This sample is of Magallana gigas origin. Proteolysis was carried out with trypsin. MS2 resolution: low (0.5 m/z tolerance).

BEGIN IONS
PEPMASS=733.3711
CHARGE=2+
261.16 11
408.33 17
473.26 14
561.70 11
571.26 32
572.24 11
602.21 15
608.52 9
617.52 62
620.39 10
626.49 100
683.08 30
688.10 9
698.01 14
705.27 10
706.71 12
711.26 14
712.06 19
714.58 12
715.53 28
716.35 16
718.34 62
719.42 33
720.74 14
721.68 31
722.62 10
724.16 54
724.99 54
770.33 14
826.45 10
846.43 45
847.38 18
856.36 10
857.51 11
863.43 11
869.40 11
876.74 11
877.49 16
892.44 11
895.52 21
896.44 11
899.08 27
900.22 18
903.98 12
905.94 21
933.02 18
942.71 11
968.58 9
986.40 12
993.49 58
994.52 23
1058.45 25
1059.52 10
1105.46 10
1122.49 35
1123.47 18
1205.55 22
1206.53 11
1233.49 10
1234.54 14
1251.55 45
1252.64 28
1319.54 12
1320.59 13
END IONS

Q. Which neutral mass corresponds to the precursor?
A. M = (m/z − 1.00728) × 2 = 1464.728 Da.

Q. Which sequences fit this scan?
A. TLEEFKFYFNK
Certainty: 0.99

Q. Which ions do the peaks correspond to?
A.
  261.16 y(2)
  408.33 y(3)
  473.26 b(4)
  571.26 y(4)
  572.24 y(4) iso1
  602.21 b(5)-H2O
  620.39 b(5)
  626.49 y(9) 2+
  683.08 y(10) 2+
  718.34 y(5)
  719.42 y(5) iso1
  724.16 precursor-H2O 2+
  846.43 y(6)
  847.38 y(6) iso1
  877.49 b(7)-H2O
  895.52 b(7)
  896.44 b(7) iso1
  993.49 y(7)
  994.52 y(7) iso1
  1058.45 b(8)
  1059.52 b(8) iso1
  1105.46 y(8)-NH3
  1122.49 y(8)
  1123.47 y(8) iso1
  1205.55 b(9)
  1206.53 b(9) iso1
  1234.54 y(9)-NH3
  1251.55 y(9)
  1252.64 y(9) iso1
  1319.54 b(10)

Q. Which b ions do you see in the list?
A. b4, b5, b7, b8, b9 and b10.